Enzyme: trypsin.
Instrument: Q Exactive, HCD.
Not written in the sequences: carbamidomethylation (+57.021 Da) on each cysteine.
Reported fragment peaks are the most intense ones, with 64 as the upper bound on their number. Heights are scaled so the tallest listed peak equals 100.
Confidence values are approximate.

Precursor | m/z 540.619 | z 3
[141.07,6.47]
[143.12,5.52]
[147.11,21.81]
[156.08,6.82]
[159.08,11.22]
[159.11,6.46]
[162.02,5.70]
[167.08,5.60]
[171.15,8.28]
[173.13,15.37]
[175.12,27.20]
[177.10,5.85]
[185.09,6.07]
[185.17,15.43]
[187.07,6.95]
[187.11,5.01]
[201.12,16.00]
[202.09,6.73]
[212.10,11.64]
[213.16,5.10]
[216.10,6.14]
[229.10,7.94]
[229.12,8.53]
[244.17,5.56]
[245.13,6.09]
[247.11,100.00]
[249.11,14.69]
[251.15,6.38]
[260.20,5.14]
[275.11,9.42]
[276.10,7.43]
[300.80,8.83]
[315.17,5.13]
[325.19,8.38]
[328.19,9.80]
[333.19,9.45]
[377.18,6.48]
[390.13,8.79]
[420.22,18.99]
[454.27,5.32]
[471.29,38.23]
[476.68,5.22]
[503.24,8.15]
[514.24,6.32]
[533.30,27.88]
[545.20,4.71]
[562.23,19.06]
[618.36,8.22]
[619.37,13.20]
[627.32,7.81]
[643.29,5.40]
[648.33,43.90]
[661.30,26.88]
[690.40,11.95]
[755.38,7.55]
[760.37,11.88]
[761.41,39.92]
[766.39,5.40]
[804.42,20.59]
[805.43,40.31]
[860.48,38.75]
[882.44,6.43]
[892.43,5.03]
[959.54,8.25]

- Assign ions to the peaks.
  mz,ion
175.12,y1 +R
333.19,y3 +AS
420.22,y4 +S
533.30,y5 +L
648.33,y6 +D
761.41,y7 +I
860.48,y8 +V
959.54,y9 +V
276.10,b3 +AM(ox)G
562.23,b6 +ASQ
661.30,b7 +V
760.37,b8 +V
245.13,y2-NH3
766.39,y15-NH3 2+
212.10,b3-CH4SO
545.20,b6-NH3
643.29,b7-H2O
216.10,internal GAS
328.19,internal VID

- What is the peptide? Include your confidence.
  AM(ox)GASQVVVIDLSASR
Reliability: very high
Other contenders: none

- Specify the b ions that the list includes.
  b3, b6, b7 and b8.

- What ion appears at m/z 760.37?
  The peak at m/z 760.37 belongs to b8, i.e. the first 8 residues (AMGASQVV), charge 1+.

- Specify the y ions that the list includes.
  y1, y3, y4, y5, y6, y7, y8 and y9.